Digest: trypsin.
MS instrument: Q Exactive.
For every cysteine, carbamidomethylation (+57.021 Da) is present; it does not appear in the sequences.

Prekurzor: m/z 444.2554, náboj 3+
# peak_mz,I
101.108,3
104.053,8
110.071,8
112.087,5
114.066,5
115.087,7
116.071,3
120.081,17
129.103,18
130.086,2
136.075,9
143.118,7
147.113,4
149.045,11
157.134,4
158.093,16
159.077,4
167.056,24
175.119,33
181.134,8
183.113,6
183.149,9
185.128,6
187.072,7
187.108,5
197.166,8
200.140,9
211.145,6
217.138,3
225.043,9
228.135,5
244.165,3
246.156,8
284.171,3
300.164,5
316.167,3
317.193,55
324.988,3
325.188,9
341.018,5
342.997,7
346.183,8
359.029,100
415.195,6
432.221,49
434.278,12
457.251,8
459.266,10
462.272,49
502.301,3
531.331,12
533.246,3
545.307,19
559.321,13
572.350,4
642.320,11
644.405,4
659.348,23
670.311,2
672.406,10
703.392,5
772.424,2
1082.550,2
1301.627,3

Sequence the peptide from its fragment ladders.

A precursor at m/z 444.2554 with charge 3+ means a neutral mass of 1329.744 Da.

Here is the y series, read from the C-terminus and starting from water plus a proton (19.018):
y1 175.119: +156.101 = R
y2 246.156: +71.037 = A
y3 317.193: +71.037 = A
y4 432.221: +115.028 = D
y5 545.307: +113.086 = L/I
y6 659.348: +114.041 = N
The last y ion falls 671.40 short of MH+, which corresponds to a gap, left open

Series: b; read from: N-terminus; start: a proton (1.007):
b 462.272: +461.265 = a gap, left open
b 559.321: +97.049 = P
b 672.406: +113.085 = L/I

Result: (461.265 Da)PLNLDAAR, incomplete where a mass is shown. I and L are not distinguished.

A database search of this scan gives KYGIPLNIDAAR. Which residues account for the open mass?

461.265 = KYGI (calculated 461.264)
Whole peptide: calculated 1329.740 Da, measured 1329.744.

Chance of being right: 0.99
Assigned peaks: 175.12 y1 +R, 246.16 y2 +A, 317.19 y3 +A, 432.22 y4 +D, 545.31 y5 +I, 659.35 y6 +N, 462.27 b4, 559.32 b5 +P, 672.41 b6 +L, 158.09 y1-NH3, 300.16 y3-NH3, 415.20 y4-NH3, 642.32 y6-NH3, 101.11 a1, 434.28 a4, 531.33 a5, 159.08 internal DA-CO, 183.15 internal IP-CO, 187.07 internal DA, 200.14 internal LN-CO, 211.15 internal IP, 228.14 internal LN, 325.19 internal PLN, 112.09 Imm-R-NH3, 136.08 Imm-Y